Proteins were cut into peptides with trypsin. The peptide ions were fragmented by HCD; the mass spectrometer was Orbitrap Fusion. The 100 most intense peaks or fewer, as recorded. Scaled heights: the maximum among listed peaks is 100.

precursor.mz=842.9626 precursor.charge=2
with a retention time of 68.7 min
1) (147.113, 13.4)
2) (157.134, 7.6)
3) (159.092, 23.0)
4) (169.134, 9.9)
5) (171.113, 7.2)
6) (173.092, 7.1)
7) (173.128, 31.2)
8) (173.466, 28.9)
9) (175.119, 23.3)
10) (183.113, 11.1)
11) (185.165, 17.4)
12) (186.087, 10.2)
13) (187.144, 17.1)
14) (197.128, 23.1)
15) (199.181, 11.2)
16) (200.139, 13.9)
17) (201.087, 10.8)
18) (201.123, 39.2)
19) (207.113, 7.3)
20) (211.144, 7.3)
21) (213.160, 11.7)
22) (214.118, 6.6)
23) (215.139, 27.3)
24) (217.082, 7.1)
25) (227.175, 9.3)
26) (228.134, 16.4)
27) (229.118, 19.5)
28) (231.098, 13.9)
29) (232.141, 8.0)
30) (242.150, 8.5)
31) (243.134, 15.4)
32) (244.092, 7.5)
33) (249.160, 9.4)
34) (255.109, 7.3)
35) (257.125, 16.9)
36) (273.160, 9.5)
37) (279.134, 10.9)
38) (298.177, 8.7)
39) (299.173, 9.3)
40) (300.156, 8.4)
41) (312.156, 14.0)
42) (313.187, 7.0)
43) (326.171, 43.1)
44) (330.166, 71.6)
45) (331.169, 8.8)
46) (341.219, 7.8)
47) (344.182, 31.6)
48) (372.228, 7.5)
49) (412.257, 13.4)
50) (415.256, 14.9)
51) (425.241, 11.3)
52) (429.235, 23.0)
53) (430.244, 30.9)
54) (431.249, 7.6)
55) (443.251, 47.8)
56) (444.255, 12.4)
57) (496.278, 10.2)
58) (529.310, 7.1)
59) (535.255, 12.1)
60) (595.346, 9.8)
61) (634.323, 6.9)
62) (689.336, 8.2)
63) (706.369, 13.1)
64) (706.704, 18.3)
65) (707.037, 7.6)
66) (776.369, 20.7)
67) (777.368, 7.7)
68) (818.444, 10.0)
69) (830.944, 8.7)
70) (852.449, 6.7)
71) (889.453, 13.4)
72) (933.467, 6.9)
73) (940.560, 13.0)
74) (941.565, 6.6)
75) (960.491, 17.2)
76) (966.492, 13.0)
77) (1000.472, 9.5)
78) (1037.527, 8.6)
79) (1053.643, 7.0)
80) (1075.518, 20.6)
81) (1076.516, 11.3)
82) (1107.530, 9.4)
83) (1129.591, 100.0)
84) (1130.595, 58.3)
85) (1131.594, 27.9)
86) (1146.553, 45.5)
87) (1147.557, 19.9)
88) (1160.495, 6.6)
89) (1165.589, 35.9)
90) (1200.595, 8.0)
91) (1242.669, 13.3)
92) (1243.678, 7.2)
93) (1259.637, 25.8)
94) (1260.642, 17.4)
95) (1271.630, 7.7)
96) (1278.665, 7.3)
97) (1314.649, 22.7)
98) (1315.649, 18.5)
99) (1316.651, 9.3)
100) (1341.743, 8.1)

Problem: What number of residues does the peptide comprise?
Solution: Number of residues: 15.

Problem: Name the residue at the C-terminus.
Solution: Lysine, K.

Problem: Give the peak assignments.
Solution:
147.113,y1 +K
535.255,y4 +EQM
634.323,y5 +V
818.444,y7 +LA
933.467,y8 +D
1129.591,y10 +PV
1242.669,y11 +I
1341.743,y12 +V
215.139,b2 +IT
344.182,b3 +E
443.251,b4 +V
197.128,b2-H2O
326.171,b3-H2O
425.241,b4-H2O
187.144,a2
415.256,a4
300.156,int DLA
312.156,int PVD
330.166,int TEV
496.278,int PVDLA
595.346,int PVDLAV
331.169,int TEV iso1
444.255,b4 iso1
1130.595,y10 iso1
1131.594,y10 iso2
1243.678,y11 iso1

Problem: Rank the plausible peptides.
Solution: {"ITEVIPVDLAVEQMK": "99%"}

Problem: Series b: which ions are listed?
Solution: b2, b3 and b4.

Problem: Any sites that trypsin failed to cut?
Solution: No.

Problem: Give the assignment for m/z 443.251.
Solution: At m/z 443.251: b4, corresponding to the first 4 residues (ITEV), charge 1+.